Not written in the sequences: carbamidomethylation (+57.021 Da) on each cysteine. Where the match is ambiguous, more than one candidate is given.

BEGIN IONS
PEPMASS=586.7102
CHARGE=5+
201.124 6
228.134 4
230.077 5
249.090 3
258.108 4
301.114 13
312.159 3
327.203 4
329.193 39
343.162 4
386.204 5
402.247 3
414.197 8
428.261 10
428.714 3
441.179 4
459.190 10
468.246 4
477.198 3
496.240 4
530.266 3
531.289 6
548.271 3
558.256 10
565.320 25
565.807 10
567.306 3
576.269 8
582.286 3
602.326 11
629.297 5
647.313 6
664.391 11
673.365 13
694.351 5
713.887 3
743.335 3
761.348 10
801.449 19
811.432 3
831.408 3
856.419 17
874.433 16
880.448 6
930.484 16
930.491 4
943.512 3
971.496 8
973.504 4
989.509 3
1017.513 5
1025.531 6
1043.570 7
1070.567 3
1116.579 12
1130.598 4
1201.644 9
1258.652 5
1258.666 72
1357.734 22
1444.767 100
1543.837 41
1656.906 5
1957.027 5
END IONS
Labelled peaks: 1444.767: y14, 1258.666: y12, 1543.837: y15, 329.193: y3, 565.320: y5, 1357.734: y13, 801.449: y7, 856.419: b8-H2O, 874.433: b8, 301.114: internal-ADN, 664.391: y6, 459.190: b4-H2O, 558.256: b5-H2O, 761.348: b7, 428.261: y4, 565.807: y10^2, 1201.644: y11, 414.197: internal-ADNL, 576.269: b5, 1043.570: y9, 201.124: a2, 647.313: b6, 629.297: b6-H2O, 230.077: internal-DN, 1957.027: y19, 1656.906: y16, 973.504: b9, 1130.598: y10, 228.134: internal-NL, 327.203: internal-NLV, 343.162: internal-DNL, 930.491: y8, 477.198: b4, 743.335: b7-H2O, 713.887: y14-H2O^2, 312.159: b3-H2O, 548.271: a5, 249.090: internal-TM[Oxidation]
Suggested sequence: EVTM[Oxidation]VANLVADNLVSVGASLEHVHVPGR, 0.99
Elemental formula: C126H209N37O41S
Calculated mass: 2928.5127 Da
Precursor mass error: +0.6 ppm
Matched intensity: 79%
Bond coverage: 20 of 27
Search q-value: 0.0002
Taxon: Sordaria macrospora
Residues whose order the peaks leave open: E1-M4, A10-N12, P26-R28

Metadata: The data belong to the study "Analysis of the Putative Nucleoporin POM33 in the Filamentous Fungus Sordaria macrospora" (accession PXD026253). Sample from Sordaria macrospora. Conditions of this sample: material: mycelium; medium: biomalt maize medium (BMM), liquid; time: 3 days growth; extract: anti-TagRFP-T pulldown, in-gel tryptic digest. Proteins were proteolysed with trypsin. What were the spectra measured on? Q Exactive HF. The peak lists were processed by MaxQuant, which moves fragments of known charge to their 1+ m/z.